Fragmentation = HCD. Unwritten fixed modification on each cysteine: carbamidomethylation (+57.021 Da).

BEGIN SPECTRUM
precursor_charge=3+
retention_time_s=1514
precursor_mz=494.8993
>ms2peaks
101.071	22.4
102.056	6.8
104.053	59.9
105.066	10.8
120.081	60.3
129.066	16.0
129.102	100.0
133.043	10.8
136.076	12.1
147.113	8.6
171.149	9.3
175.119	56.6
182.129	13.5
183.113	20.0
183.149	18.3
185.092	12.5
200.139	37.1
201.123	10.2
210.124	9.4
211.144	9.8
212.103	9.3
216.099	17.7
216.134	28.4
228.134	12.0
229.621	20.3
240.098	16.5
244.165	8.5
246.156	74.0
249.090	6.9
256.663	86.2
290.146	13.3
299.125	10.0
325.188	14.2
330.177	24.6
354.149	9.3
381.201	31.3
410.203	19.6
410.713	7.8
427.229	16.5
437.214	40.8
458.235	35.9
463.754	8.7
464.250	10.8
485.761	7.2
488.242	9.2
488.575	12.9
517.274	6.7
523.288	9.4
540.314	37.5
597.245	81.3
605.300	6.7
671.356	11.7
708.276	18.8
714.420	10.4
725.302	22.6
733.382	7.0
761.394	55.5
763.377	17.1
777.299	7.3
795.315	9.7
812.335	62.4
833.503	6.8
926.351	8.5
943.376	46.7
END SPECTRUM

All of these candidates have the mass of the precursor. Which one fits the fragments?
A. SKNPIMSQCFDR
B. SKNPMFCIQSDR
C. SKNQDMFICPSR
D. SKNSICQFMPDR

Choice A, SKNPIMSQCFDR.

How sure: very strong, 98%
Interpreted peaks:
mz,ion
597.245,y4
812.335,y6
120.081,immonium F
104.053,immonium M
175.119,y1
943.376,y7
437.214,y3
540.314,b5
216.134,b2
330.177,b3
725.302,y5
101.071,immonium Q
410.203,b4-NH3
708.276,y5-NH3
183.149,internal PI-CO
216.099,internal SQ
427.229,b4
325.188,internal NPI
290.146,y2
671.356,b6
133.043,immonium C(cam)
299.125,y4^2
211.144,internal PI
795.315,y6-NH3
523.288,b5-NH3
212.103,internal NP
354.149,y5-H2O^2
926.351,y7-NH3